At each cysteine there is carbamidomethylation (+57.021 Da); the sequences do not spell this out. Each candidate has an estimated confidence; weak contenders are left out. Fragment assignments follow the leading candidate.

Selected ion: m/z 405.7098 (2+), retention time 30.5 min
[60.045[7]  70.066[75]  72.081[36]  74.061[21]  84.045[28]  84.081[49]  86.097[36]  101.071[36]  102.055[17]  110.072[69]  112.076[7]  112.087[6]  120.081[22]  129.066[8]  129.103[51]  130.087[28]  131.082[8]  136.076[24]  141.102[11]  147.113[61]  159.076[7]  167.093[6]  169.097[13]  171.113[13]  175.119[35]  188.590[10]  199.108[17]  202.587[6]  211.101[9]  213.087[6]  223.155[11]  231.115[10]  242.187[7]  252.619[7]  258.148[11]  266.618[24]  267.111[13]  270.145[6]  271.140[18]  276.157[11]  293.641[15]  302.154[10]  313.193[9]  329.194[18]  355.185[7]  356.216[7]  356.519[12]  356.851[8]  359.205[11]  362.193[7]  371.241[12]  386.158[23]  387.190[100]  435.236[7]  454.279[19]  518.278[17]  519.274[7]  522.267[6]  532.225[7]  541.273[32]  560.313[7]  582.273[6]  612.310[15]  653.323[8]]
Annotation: 70.07 = immonium P; 74.06 = a(1); 112.09 = immonium R-NH3; 171.11 = a(2); 175.12 = y(1); 199.11 = b(2); 270.15 = b(3); 271.14 = y(5)(2+); 329.19 = y(3); 355.19 = y(7)(2+); 541.27 = y(5); 612.31 = y(6)
Putative IDs:
  TPAPDGPR	98%
Mods: none | Molecular formula: C34H55N11O12 | Bond coverage: 5 of 7 | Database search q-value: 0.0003 | Species: Homo sapiens | Neutral mass: 809.405 Da | Order not fixed by the main ion series: P4-D5, G6-P7

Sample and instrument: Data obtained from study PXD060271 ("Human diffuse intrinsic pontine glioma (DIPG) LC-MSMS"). Sample origin: Homo sapiens. Digestion protease: trypsin. Instrument = Q Exactive HF; fragmentation = HCD.